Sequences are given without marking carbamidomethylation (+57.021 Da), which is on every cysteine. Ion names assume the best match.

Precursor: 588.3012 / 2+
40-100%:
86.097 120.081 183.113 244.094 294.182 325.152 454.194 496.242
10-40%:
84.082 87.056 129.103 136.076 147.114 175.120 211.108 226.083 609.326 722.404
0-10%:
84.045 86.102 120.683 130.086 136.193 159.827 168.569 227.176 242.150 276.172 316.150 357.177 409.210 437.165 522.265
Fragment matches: 147.11 is y_1; 294.18 is y_2; 409.21 is y_3; 496.24 is y_4; 609.33 is y_5; 722.40 is y_6; 211.11 is b_2; 325.15 is b_3; 454.19 is b_4; 129.10 is y_1-H2O; 130.09 is y_1-NH3; 276.17 is y_2-H2O; 437.17 is b_4-NH3; 84.05 is a_1; 183.11 is a_2; 226.08 is internal NE-H2O; 227.18 is internal LI; 244.09 is internal NE; 316.15 is internal ISD; 357.18 is internal NEL; 84.08 is imm(K-NH3); 86.10 is imm(L/I); 87.06 is imm(N); 120.08 is imm(F)
Best candidate: [Gln->pyro-Glu]-QVNELISDFK - confident, 99%
Molecular formula: C53H82N12O18
Share of listed intensity explained: 91%
Cleavages seen: 8 of 9
Source protein: Uncharacterized protein (SMACR_00597, A0A8S8ZP25)
Protein positions: 932-941
Order not fixed by the main ion series: Q1-V2

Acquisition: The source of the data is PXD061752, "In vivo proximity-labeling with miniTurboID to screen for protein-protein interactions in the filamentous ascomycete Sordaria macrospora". organism=Sordaria macrospora. Conditions of this sample: material: mycelium, biotin affinity-enriched proteins; medium: Biomalt maize medium. Digest: trypsin. Source instrument: Q Exactive HF. Peaks come from MaxQuant's processed lists, in which most multiply charged fragments are given as 1+.